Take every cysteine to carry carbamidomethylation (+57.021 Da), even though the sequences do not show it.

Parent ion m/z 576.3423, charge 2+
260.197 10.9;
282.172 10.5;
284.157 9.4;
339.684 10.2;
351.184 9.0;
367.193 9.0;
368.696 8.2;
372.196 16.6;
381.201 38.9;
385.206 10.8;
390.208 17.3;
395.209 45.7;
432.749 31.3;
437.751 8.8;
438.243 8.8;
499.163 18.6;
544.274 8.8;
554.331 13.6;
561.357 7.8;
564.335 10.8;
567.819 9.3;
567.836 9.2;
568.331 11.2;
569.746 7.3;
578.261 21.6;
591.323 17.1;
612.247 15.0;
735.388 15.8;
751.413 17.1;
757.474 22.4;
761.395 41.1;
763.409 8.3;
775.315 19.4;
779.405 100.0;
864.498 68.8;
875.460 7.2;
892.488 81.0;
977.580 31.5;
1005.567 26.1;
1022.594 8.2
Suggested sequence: RTHPVSTIIK
Assignment confidence: confident
Also possible: none
Elemental formula: C51H90N16O14; Calculated mass: 1150.6822 Da; Mass error: -10.6 ppm; Intensity explained: 70%; Bonds covered: 6 of 9; Measured neutral mass: 1150.670 Da; Order not fixed by the main ion series: R1-H3, P4-V5
Annotated peaks:
260.20: y2 +IK
561.36: y5 +STI
757.47: y7 +PV
395.21: b3 +RTH
591.32: b5 +PV
339.68: b6^2 +S
779.41: b7 +T
390.21: b7^2
892.49: b8 +I
1005.57: b9 +I
977.58: y9-H2O
761.40: b7-H2O
381.20: b7-H2O^2
875.46: b8-NH3
437.75: b8-H2O^2
438.24: b8-NH3^2
751.41: a7
864.50: a8
567.84: precursor-NH3^2
284.16: internal-PVS
385.21: internal-PVST

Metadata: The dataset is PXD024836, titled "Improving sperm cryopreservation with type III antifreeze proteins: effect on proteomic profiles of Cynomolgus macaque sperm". Sample details: organism: Macaca fascicularis; material: sperm. Enzyme used for proteolysis: trypsin. Instrument: timsTOF Pro.